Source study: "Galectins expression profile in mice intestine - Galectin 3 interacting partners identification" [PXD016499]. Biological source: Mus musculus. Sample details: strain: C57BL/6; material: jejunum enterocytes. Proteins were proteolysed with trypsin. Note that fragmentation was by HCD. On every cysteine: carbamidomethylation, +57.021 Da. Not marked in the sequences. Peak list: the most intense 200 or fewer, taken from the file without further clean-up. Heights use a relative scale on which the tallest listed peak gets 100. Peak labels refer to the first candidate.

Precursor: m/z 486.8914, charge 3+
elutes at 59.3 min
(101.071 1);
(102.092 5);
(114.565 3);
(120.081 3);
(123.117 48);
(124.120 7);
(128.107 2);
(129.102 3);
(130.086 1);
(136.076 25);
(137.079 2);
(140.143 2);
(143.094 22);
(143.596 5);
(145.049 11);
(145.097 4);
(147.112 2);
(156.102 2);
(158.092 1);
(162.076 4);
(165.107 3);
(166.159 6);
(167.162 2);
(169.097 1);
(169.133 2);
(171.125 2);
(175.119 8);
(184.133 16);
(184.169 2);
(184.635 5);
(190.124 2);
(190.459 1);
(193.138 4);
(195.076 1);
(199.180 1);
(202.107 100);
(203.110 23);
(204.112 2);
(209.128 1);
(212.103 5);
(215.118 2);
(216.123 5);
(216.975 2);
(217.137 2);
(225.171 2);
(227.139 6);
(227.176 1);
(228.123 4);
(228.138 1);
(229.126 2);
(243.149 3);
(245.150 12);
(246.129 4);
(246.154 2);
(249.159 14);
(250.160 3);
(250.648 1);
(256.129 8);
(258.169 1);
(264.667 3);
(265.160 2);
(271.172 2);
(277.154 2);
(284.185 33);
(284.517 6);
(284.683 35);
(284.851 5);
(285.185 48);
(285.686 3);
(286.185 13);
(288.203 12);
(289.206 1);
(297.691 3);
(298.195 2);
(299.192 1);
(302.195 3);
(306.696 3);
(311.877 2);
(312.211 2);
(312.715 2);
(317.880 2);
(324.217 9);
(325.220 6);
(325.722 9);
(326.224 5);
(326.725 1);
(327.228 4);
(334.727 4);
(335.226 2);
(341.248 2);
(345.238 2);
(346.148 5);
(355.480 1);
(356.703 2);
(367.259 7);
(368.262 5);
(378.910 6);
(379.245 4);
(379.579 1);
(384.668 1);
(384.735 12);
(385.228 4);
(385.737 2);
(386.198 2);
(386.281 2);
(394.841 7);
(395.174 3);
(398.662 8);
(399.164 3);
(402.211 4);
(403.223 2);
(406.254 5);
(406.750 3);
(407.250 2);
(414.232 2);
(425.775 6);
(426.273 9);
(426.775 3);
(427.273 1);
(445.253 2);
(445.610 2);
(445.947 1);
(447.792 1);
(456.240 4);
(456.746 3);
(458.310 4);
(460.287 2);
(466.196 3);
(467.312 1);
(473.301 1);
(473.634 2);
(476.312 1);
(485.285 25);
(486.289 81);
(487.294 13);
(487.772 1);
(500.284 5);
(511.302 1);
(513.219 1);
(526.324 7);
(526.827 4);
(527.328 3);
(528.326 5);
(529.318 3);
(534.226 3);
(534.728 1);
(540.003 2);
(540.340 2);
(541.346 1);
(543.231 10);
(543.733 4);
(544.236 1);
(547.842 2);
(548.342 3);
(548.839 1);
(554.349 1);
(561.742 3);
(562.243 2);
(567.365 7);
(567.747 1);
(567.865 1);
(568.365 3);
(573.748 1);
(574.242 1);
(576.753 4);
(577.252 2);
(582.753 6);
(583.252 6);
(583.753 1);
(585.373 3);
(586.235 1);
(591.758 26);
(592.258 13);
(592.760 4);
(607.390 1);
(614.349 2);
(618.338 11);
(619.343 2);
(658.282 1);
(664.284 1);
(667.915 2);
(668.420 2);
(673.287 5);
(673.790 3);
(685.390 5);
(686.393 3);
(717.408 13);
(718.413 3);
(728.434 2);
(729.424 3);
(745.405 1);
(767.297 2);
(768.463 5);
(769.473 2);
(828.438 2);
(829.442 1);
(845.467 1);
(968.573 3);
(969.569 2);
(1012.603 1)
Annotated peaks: 136.076 = immonium Y, 137.079 = immonium Y isotope, 158.092 = y1-NH3, 175.119 = y1, 249.159 = a2, 250.648 = y4++, 277.154 = b2, 288.203 = y2, 289.206 = y2 isotope, 394.841 = y10+++, 395.174 = y10+++ isotope, 500.284 = y4, 534.226 = y9-H2O++, 534.728 = y9-H2O++ isotope, 543.231 = y9++, 543.733 = y9++ isotope, 544.236 = y9++ 2nd isotope, 582.753 = y10-H2O++, 583.252 = y10-H2O++ isotope, 583.753 = y10-H2O++ 2nd isotope, 591.758 = y10++, 592.258 = y10++ isotope, 592.760 = y10++ 2nd isotope, 664.284 = y11-H2O++, 673.287 = y11++, 673.790 = y11++ isotope
Top hit: LYPPSAEYPDLR with a calcium ion in place of two protons (+37.947 Da) (unlocalised) [tentative, 40%]; alternatively something else [tentative, 60%]
Observed mass: 1457.652 Da